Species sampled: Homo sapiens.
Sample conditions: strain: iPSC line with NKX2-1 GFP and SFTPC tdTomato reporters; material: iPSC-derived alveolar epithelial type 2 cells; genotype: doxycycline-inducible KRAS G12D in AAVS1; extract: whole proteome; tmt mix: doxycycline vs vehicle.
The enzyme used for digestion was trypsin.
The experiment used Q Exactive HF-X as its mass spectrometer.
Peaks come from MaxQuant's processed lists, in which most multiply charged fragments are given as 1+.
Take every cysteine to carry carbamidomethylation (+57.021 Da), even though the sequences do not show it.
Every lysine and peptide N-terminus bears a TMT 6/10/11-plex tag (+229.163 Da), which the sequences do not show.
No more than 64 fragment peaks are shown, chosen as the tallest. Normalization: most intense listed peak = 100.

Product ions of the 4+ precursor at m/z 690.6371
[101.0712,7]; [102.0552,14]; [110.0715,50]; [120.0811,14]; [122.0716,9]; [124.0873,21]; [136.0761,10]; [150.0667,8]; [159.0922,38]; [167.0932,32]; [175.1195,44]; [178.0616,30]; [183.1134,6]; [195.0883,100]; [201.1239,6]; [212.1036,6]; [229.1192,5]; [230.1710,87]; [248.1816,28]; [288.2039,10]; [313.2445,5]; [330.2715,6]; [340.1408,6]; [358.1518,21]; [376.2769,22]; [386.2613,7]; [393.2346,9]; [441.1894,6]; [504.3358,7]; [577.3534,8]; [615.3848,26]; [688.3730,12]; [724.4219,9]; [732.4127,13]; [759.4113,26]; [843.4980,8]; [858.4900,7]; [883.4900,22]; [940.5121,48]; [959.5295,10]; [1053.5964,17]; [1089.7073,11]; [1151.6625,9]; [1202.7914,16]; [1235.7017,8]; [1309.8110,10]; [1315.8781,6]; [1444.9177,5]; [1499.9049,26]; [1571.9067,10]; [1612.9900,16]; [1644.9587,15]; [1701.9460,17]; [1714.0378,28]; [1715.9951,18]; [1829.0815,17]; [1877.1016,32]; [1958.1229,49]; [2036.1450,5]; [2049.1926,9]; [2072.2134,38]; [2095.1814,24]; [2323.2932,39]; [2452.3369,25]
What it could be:
1. LEESAVTVMFDKVQFSNK	highly likely, 90%
Elemental formula: C116[13C]12H206N25[15N]3O36S
Precursor mass error: +0.3 ppm
Backbone bonds with an ion: 7 of 17
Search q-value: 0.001
From protein: Methionine adenosyltransferase 2 subunit beta (MAT2B, Q9NZL9)
Position in protein: 192-209
Taxon: Homo sapiens
Neutral mass: 2758.519 Da
Peak labels: 376.2769 [y1]; 577.3534 [y3]; 724.4219 [y4]; 1701.9460 [y10]; 688.3730 [b4]; 759.4113 [b5]; 959.5295 [b7]; 101.0712 [imm(Q)]; 102.0552 [imm(E)]; 120.0811 [imm(F)]; 230.1710 [tag ion]